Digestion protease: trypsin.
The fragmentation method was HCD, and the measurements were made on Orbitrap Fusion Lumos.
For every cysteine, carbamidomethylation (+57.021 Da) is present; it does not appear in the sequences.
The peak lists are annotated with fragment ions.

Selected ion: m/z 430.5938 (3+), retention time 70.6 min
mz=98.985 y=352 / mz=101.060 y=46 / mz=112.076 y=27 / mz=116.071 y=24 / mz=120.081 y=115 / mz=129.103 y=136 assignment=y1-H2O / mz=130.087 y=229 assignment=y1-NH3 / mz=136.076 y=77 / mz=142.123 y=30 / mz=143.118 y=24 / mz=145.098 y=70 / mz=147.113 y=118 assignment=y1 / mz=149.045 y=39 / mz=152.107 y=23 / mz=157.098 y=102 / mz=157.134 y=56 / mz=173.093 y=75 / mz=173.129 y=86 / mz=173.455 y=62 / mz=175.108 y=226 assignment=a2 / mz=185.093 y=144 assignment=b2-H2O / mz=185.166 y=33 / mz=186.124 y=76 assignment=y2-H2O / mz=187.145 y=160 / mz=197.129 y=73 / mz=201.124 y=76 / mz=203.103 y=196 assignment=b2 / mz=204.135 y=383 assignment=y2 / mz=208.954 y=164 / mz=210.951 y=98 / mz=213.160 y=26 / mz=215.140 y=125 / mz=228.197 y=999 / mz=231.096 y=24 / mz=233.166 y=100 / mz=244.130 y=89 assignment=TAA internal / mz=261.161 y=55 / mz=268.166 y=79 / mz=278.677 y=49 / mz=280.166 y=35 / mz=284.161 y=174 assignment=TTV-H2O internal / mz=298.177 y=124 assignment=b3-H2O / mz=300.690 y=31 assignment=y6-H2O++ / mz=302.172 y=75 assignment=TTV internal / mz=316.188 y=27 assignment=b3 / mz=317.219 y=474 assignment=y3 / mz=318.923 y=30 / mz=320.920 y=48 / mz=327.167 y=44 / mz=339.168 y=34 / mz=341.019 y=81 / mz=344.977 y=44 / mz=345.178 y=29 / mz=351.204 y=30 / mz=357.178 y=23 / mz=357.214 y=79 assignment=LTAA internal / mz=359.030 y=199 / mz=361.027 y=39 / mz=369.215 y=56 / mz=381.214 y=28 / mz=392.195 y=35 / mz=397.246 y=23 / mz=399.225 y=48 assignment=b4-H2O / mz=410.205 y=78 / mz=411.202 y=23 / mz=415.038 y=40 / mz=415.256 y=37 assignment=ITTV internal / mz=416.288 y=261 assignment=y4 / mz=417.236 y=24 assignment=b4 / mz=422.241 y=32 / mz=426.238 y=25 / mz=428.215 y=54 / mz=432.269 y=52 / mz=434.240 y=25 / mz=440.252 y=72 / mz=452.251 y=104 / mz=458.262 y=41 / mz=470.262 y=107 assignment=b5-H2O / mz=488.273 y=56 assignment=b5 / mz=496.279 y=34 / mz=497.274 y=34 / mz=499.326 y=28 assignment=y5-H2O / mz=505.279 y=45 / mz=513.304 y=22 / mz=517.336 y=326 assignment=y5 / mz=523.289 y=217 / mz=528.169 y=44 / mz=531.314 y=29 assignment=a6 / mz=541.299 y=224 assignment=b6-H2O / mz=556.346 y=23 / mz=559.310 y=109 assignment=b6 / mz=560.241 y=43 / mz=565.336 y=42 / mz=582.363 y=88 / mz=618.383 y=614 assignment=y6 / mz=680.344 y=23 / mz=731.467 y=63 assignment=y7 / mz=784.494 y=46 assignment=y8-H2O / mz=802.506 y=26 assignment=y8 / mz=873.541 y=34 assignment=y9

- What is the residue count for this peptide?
  Peptide length = 13 residues.

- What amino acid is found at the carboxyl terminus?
  It is lysine (K).

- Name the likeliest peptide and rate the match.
  TTLTAAITTVLGK (confidence 99%)

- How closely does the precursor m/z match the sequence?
  -0.5 ppm, based on a calculated m/z of 430.5940.

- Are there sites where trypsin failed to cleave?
  Zero missed sites.